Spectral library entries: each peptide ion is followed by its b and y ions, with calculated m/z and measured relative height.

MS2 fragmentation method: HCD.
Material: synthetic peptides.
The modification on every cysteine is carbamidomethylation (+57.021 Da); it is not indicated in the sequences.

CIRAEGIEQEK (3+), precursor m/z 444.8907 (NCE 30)
[533.257,100%] y4
[687.324,100%] b6
[147.113,68%] y1
[646.341,66%] y5
[530.275,49%] y9++
[404.214,31%] y3
[586.817,29%] y10++
[276.155,27%] y2
[630.303,22%] b5
[703.362,21%] y6
[323.674,18%] y5++
[800.408,14%] b7
[315.655,6%] b5++
[501.260,6%] b4
[215.615,5%] b3++
[929.451,5%] b8
[344.166,4%] b6++

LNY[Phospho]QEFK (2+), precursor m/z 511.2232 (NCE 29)
[908.355,100%] y6
[794.312,66%] y5
[294.181,27%] y2
[228.134,17%] b2
[147.113,16%] y1
[471.164,11%] b3
[423.224,9%] y3
[454.681,8%] y6++
[551.282,8%] y4
[728.265,7%] b5
[599.223,5%] b4
[875.333,2%] b6

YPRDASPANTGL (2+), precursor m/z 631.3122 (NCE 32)
[858.410,100%] b8
[690.321,92%] b6
[972.453,85%] b9
[290.171,26%] y3
[486.730,25%] b9++
[189.123,24%] y2
[537.254,23%] b10++
[572.304,17%] y6
[429.709,14%] b8++
[132.102,13%] y1
[394.190,13%] b7++
[603.289,13%] b5
[1130.522,10%] b11
[565.765,9%] b11++
[1073.501,8%] b10
[532.251,6%] b4
[404.214,5%] y4
[417.224,4%] b3
[787.373,3%] b7
[1001.501,3%] y10
[345.664,2%] b6++
[659.336,2%] y7
[1098.554,2%] y11
[261.123,1%] b2

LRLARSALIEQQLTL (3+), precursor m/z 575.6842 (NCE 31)
[690.410,100%] b12++
[746.952,46%] b13++
[626.380,38%] b11++
[562.351,37%] b10++
[233.150,33%] y2
[497.830,24%] b9++
[132.102,18%] y1
[797.475,12%] b14++
[441.288,5%] b8++

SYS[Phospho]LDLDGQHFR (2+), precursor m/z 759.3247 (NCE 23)
[644.326,100%] y5
[634.277,95%] y10++
[987.464,74%] y8
[872.437,71%] y7
[646.212,36%] b5
[1100.548,33%] y9
[322.187,32%] y2
[874.323,29%] b7
[459.246,28%] y3
[550.778,24%] y9++
[175.119,18%] y1
[251.103,18%] b2
[418.101,17%] b3
[1196.462,13%] b10
[1267.547,12%] y10
[1343.530,9%] b11
[715.809,8%] y11++
[494.236,6%] y8++

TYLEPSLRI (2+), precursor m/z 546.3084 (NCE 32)
[585.372,100%] y5
[827.499,63%] y7
[265.118,51%] b2
[714.414,38%] y6
[378.202,10%] b3
[293.190,9%] y5++
[488.319,3%] y4
[507.245,2%] b4
[990.562,2%] y8
[288.203,1%] y2

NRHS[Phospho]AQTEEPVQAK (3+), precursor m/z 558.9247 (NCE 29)
[542.330,100%] y5
[387.656,63%] b6++
[901.463,55%] y8
[671.372,40%] y6
[567.222,38%] b9++
[800.415,35%] y7
[218.150,20%] y2
[346.208,19%] y3
[502.701,19%] b8++
[271.668,15%] y5++
[147.113,14%] y1
[408.210,12%] b3
[774.304,12%] b6
[615.749,10%] b10++
[665.283,10%] b11++
[438.180,8%] b7++
[271.151,7%] b2
[288.108,7%] b4++
[1133.437,7%] b9
[323.626,6%] b5++
[451.235,5%] y8++
[445.277,4%] y4
[702.811,4%] y12++